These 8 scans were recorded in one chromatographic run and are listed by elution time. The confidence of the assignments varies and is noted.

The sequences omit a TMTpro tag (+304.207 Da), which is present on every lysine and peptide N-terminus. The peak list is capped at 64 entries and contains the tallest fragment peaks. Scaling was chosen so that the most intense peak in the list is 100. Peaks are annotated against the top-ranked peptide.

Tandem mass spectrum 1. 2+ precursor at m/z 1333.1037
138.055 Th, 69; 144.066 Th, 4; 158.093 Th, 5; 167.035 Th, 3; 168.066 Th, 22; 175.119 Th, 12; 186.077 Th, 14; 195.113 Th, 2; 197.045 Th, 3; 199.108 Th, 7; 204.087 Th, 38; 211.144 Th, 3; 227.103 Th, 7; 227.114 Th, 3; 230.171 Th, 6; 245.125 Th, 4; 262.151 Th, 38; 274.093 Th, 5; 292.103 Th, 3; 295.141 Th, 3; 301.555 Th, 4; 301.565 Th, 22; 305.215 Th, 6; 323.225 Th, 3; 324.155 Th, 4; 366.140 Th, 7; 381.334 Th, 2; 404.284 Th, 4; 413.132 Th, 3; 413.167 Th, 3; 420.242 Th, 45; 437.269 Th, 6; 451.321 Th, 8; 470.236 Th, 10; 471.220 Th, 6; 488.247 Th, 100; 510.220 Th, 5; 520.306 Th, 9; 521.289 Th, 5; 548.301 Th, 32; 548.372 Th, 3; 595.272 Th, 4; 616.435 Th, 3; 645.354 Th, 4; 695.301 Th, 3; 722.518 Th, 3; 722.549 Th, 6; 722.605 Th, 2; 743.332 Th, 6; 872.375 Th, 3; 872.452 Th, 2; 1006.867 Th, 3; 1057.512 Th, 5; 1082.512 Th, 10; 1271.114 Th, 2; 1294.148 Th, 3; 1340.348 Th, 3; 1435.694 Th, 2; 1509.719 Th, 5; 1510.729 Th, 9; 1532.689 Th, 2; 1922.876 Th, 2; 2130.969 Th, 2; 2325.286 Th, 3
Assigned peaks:
y1: 175.119
y2: 262.151
y4: 488.247
b1: 420.242
b2: 548.301
b3: 645.354
b7: 1057.512
y1-NH3: 158.093
y2-NH3: 245.125
y4-H2O: 470.236
y4-NH3: 471.220
y7-H3PO4: 743.332
y8-H3PO4: 872.375
y10-H3PO4: 1082.512
y14-H3PO4: 1509.719
a2: 520.306
PP internal: 195.113
PE-CO internal: 199.108
LP internal: 211.144
PE internal: 227.103
PPE internal: 324.155
PEAD internal: 413.167
PPEAD internal: 510.220
whole tag: 305.215
y14-H3PO4 isotope: 1510.729
Matches:
1. DQPPEADGQELPLEAS[+79.9663]DPESR selected as M+1 [very likely]
Modifications: phosphorylation on S16

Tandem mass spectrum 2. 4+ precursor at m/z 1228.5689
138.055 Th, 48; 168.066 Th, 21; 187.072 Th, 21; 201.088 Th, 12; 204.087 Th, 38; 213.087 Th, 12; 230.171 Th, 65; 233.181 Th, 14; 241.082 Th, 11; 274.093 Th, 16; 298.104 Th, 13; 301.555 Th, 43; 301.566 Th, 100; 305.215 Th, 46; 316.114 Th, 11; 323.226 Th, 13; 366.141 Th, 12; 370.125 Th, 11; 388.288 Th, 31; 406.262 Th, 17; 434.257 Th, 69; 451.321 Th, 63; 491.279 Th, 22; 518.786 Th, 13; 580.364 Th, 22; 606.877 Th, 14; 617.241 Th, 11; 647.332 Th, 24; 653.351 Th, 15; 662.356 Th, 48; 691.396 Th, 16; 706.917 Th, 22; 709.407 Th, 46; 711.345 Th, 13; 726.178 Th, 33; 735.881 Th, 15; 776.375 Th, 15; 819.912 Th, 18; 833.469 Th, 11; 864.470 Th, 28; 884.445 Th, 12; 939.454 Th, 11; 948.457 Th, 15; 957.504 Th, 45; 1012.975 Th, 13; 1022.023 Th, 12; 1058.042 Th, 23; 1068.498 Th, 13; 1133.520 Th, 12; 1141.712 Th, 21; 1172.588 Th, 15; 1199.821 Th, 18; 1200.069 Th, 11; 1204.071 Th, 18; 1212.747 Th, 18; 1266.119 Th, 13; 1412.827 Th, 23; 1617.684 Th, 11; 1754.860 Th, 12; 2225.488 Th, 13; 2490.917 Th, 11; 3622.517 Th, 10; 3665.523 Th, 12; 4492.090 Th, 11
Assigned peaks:
y1: 451.321
y2: 580.364
y3: 709.407
y4: 1141.712
y5: 1212.747
y5(2+): 606.877
y7: 1412.827
y7(2+): 706.917
y10(2+): 864.470
y12(2+): 957.504
y13(2+): 1022.023
y16(2+): 1172.588
b1: 434.257
b2: 491.279
b7(2+): 711.345
y3-H2O: 691.396
b4-H3PO4: 647.332
b5-H3PO4: 776.375
b7-H3PO4(2+): 662.356
b10-H3PO4(2+): 819.912
b12-H3PO4(2+): 948.457
b13-H3PO4(2+): 1012.975
a1: 406.262
EG internal: 187.072
EA internal: 201.088
EGE-H2O internal: 298.104
EGE internal: 316.114
whole tag: 305.215
Matches:
1. EGS[+79.9663]SEKDEGEQEEEEGETEAEGEGEEAEAKEEK selected as M+1 [likely]
2. EGSS[+79.9663]EKDEGEQEEEEGETEAEGEGEEAEAKEEK selected as M+1 [long shot]

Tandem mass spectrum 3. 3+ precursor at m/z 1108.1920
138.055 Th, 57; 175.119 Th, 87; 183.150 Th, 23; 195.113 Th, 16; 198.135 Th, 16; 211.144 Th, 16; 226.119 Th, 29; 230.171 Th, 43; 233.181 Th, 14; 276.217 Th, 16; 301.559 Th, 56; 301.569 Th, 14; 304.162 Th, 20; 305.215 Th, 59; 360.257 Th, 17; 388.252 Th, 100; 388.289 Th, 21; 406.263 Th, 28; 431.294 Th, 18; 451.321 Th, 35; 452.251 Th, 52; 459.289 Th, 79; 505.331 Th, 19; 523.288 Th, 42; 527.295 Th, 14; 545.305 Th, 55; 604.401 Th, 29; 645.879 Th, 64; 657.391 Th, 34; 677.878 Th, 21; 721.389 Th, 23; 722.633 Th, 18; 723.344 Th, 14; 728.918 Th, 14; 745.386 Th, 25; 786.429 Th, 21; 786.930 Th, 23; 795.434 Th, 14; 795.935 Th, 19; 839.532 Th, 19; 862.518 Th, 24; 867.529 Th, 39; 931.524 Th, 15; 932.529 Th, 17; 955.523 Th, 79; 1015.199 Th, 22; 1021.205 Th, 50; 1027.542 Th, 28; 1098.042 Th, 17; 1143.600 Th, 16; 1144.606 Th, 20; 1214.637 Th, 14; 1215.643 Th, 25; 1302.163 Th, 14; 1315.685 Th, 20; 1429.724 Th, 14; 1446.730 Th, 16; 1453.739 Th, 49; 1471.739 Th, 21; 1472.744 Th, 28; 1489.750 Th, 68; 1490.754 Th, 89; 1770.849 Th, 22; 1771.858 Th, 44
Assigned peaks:
y1: 175.119
y2: 304.162
y4: 545.305
y6: 745.386
y8: 955.523
y10: 1143.600
y11: 1214.637
y12: 1315.685
y14: 1489.750
b1: 452.251
b2: 523.288
b4: 721.389
b6: 931.524
y4-H2O: 527.295
y14-H2O: 1471.739
y17-H3PO4: 1770.849
b2-CH4SO: 459.289
b4-CH4SO: 657.391
b6-CH4SO: 867.529
b10-H3PO4(2+): 677.878
whole tag: 305.215
b6 isotope: 932.529
y10 isotope: 1144.606
y11 isotope: 1215.643
y14-H2O isotope: 1472.744
y14 isotope: 1490.754
y17-H3PO4 isotope: 1771.858
Matches:
1. M[+15.9949]APTPIPTRS[+79.9663]PS[+79.9663]DSSTASTPIAEQIER selected as M+2 [toss-up]
2. M[+15.9949]APTPIPTRS[+79.9663]PSDSS[+79.9663]TASTPIAEQIER selected as M+2 [long shot]
3. M[+15.9949]APTPIPTRS[+79.9663]PSDS[+79.9663]STASTPIAEQIER selected as M+2 [long shot]

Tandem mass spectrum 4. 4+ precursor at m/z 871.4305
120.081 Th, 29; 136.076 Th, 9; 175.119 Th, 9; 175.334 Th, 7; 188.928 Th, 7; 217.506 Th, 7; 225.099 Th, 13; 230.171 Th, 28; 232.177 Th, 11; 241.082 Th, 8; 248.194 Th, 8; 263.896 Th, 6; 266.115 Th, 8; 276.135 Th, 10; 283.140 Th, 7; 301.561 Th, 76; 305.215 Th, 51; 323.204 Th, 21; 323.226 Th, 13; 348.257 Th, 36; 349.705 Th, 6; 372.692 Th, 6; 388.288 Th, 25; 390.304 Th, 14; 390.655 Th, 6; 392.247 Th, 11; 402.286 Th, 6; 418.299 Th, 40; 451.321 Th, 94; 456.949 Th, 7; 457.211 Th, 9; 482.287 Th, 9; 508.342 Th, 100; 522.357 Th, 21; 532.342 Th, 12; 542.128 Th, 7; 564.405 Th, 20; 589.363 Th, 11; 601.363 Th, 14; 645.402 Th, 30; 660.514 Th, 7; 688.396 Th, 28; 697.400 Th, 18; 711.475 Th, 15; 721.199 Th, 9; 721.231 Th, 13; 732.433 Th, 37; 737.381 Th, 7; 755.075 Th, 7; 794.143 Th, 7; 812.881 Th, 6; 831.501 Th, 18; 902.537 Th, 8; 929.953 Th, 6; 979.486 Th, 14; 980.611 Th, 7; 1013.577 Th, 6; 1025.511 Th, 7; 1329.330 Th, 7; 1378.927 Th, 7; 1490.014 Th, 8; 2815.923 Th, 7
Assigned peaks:
y1: 451.321
y2: 508.342
y3: 645.402
y3(2+): 323.204
y4: 732.433
y5: 831.501
y6: 902.537
b1: 418.299
b2: 532.342
y7-H2O: 1013.577
b3-H3PO4: 601.363
b4-H3PO4: 688.396
b6-H3PO4(2+): 589.363
b8-H3PO4(2+): 737.381
a1: 390.304
SH internal: 225.099
FQ internal: 276.135
imm. F: 120.081
whole tag: 305.215
Matches:
1. INS[+79.9663]SGKES[+79.9663]PGSSEFFQEAVSHGK selected as M+1 [toss-up]
2. INS[+79.9663]SGKESPGSS[+79.9663]EFFQEAVSHGK selected as M+1 [long shot]
3. INS[+79.9663]SGKESPGS[+79.9663]SEFFQEAVSHGK selected as M+1 [long shot]
4. INSS[+79.9663]GKES[+79.9663]PGSSEFFQEAVSHGK selected as M+1 [long shot]

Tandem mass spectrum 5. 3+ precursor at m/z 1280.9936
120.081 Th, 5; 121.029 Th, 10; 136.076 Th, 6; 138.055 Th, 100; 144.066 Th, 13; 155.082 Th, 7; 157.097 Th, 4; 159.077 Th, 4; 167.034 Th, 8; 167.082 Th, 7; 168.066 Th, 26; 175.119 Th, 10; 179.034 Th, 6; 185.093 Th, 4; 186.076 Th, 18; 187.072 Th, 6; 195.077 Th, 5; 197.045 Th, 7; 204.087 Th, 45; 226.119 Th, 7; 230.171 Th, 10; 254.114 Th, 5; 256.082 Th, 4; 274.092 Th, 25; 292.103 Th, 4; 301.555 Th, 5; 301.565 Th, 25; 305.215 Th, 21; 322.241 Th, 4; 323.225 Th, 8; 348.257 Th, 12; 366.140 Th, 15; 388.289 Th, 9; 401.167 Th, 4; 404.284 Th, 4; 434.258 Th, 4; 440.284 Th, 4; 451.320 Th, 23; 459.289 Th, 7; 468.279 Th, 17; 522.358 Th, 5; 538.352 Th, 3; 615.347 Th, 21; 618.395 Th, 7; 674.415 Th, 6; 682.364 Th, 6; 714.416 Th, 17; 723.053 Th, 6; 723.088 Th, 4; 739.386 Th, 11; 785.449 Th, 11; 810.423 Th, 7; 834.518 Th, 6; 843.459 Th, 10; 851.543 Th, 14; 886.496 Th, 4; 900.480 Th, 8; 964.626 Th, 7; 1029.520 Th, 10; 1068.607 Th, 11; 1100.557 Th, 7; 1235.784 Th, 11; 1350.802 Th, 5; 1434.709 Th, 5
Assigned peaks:
y1: 451.320
y4: 851.543
y5: 964.626
y8: 1235.784
y8(2+): 618.395
y9: 1350.802
b2: 459.289
b5: 785.449
b6: 886.496
b11: 1434.709
y4-NH3: 834.518
b8-H3PO4: 1068.607
imm. F: 120.081
whole tag: 305.215
Matches:
1. PGPTQTLS[+79.9663]PNGENNNDIIQDN[+0.9840]GTIIPFRK selected as M+1 [very likely]
Modifications: phosphorylation on S8 and deamidation on N21

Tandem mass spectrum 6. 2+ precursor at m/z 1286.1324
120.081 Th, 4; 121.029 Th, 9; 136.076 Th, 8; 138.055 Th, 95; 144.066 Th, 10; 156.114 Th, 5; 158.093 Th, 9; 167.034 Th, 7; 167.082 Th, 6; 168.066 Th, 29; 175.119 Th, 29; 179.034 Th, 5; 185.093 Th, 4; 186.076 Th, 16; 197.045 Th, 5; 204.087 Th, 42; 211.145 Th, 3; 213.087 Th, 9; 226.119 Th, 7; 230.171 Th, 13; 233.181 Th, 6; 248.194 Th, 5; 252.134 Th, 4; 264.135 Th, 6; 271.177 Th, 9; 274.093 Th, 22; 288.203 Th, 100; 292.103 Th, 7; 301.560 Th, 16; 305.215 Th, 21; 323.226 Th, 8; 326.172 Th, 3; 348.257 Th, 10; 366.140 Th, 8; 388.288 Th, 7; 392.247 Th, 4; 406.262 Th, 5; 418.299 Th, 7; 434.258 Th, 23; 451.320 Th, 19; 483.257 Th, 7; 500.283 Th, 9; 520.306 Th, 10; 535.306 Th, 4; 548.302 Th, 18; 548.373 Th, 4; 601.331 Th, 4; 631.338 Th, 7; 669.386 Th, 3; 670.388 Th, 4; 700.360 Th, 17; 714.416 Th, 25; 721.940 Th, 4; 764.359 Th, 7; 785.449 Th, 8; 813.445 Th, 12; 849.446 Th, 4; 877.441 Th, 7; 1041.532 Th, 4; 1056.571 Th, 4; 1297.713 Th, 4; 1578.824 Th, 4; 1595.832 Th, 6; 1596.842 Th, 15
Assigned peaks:
y1: 175.119
y2: 288.203
y4: 500.283
y5: 601.331
y6: 714.416
y9: 1056.571
y11: 1297.713
y14: 1595.832
b1: 434.258
b2: 548.302
y1-NH3: 158.093
y2-NH3: 271.177
y4-NH3: 483.257
y14-NH3: 1578.824
b3-CH4SO: 631.338
b4-H3PO4: 764.359
b5-H3PO4: 877.441
a1: 406.262
a2: 520.306
PDL internal: 326.172
whole tag: 305.215
y14 isotope: 1596.842
Matches:
1. ENM[+15.9949]S[+79.9663]LPSNLQLNDLTPDLR selected as M+1 [near certain]
Modifications: oxidation on M3 and phosphorylation on S4

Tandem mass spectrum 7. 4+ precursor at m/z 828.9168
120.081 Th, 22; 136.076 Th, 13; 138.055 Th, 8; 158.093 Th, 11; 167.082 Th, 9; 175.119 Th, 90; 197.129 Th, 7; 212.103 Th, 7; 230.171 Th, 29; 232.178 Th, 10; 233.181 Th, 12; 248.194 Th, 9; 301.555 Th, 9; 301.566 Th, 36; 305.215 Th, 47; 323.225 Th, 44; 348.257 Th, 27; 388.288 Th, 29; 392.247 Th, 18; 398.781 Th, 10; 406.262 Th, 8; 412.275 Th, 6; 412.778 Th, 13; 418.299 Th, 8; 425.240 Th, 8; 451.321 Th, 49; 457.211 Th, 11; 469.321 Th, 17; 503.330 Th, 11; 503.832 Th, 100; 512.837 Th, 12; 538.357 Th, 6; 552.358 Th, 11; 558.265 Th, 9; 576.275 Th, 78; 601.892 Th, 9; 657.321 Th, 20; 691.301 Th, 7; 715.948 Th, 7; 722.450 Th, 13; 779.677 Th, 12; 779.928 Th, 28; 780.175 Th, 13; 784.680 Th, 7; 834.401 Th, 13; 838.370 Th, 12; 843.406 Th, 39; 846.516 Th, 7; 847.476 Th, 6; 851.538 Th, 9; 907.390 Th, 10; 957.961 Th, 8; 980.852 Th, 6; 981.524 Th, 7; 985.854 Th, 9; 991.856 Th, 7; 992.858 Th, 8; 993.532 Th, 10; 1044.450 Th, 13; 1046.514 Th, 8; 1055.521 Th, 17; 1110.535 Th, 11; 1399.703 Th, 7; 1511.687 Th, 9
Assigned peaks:
y1: 175.119
y6: 576.275
y7: 691.301
y8: 838.370
b1: 392.247
b2(2+): 412.778
b3(2+): 469.321
b23(3+): 1046.514
y1-NH3: 158.093
y6-H2O: 558.265
y9-H3PO4: 907.390
y10-H3PO4: 1044.450
y12-H3PO4(2+): 657.321
y16-H3PO4(2+): 843.406
y20-H3PO4(2+): 1055.521
b4-H3PO4(2+): 503.832
b5-H3PO4(2+): 552.358
b6-H3PO4(2+): 601.892
b8-H3PO4(2+): 715.948
PV internal: 197.129
PVLD internal: 425.240
imm. F: 120.081
whole tag: 305.215
Matches:
1. SKLS[+79.9663]PVLDGVSELRHS[+79.9663]FDGSAADR selected as M+1 [near certain]
Modifications: phosphorylation on S4 and phosphorylation on S16

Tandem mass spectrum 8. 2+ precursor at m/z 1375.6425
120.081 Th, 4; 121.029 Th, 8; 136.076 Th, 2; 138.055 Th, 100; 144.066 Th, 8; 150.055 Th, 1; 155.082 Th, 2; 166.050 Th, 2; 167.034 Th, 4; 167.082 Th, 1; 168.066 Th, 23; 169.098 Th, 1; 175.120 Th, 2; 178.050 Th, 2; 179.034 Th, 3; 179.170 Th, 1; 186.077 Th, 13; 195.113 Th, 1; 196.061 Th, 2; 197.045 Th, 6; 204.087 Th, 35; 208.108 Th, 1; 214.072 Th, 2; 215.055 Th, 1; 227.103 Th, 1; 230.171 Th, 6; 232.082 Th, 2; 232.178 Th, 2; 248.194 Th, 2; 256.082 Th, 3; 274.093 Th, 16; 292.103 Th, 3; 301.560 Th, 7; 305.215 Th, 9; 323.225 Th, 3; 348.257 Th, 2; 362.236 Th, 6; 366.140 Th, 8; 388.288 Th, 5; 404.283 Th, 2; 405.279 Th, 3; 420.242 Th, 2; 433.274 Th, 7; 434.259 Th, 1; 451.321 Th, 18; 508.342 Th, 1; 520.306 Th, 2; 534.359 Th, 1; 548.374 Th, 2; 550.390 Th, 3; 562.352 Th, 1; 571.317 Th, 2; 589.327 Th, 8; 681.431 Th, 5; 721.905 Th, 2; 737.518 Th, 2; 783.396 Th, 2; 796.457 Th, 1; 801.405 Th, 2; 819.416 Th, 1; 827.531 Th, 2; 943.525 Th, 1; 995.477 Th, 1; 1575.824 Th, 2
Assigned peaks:
y1: 451.321
y2: 550.390
y3: 681.431
y4: 796.457
y5: 943.525
b1: 362.236
b2: 433.274
b3: 520.306
b6: 819.416
b4-H2O: 589.327
b6-H2O: 801.405
a2: 405.279
imm. F: 120.081
imm. Y: 136.076
whole tag: 305.215
Matches:
1. GASSPDM[+15.9949]EPSY[+79.9663]GGGLFDMVK selected as M+1 [toss-up]
2. GASSPDM[+15.9949]EPS[+79.9663]YGGGLFDMVK selected as M+1 [long shot]
3. GASS[+79.9663]PDM[+15.9949]EPSYGGGLFDMVK selected as M+1 [long shot]

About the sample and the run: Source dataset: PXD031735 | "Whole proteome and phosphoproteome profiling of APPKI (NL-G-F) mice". The origin of the sample is Mus musculus. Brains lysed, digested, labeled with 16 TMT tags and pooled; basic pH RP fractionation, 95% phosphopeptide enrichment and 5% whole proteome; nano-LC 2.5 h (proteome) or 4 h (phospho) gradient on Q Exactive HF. Recorded for this sample: material: brain. Protease used: trypsin. Spectra from Q Exactive HF, fragmentation method HCD.